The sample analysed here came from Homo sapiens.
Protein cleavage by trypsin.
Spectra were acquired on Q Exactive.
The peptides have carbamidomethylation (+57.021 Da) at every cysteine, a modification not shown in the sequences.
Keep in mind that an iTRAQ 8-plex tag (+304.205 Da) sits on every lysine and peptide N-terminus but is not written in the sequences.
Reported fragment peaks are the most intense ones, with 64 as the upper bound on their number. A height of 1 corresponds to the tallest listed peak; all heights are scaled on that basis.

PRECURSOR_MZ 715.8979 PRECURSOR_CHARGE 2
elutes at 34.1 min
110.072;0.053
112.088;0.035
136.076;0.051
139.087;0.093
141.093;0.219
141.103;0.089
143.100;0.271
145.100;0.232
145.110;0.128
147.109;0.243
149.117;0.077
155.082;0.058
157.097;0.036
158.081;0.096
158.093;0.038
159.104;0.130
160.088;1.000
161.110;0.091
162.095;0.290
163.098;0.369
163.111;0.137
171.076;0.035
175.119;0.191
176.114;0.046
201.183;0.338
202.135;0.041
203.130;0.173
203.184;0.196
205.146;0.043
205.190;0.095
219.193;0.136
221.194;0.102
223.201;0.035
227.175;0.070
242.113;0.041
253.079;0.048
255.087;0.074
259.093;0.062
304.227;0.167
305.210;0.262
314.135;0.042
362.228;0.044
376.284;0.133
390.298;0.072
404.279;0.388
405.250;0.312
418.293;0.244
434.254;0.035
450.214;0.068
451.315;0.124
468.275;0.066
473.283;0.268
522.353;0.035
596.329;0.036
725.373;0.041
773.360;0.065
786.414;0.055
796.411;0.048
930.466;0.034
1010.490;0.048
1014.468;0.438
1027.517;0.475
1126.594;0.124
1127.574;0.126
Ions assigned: y1+ 175.119 | y4+ 473.283 | y7+ 786.414 | y9+ 930.466 | y10+ 1027.517 | b1+ 404.279 | y1-NH3+ 158.093 | y10-NH3+ 1010.490 | a1+ 376.284 | immonium R-NH3 112.088
Proposed peptide: VPGSPTN(+0.98)LANR (strong, 90%)
Modifications: deamidation on N7
Elemental formula: C54[13C]7H103N18[15N]O20
Monoisotopic mass: 1429.7832 Da
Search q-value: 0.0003
Protein's organism: Homo sapiens
Residues whose order the peaks leave open: G3-S4, P5-N7, L8-N10